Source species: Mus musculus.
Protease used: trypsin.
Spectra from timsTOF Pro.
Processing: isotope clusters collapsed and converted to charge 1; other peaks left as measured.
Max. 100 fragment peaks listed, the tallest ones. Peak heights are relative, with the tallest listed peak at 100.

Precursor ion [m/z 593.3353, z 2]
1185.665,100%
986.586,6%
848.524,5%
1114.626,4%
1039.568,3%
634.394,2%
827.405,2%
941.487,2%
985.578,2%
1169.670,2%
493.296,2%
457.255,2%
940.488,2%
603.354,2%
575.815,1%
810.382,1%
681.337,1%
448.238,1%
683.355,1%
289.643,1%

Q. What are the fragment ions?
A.
* 634.39 = y5
* 848.52 = y6
* 985.58 = y7
* 493.30 = y7^2
* 1114.63 = y8
* 827.41 = b6
* 940.49 = b7
* 810.38 = b6-17
* 1185.67 = precursor

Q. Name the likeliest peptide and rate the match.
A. AEHK[hydroxyisobutyryl]QFLVK (90%)

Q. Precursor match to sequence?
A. The theoretical value, m/z 593.3350, yields a relative error of +0.6 ppm.

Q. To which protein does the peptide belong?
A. Serine/threonine-protein phosphatase 2A 56 kDa regulatory subunit epsilon isoform (Ppp2r5e, Q61151), residues 258 to 266.

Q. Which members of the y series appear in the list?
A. y5, y6, y7 and y8.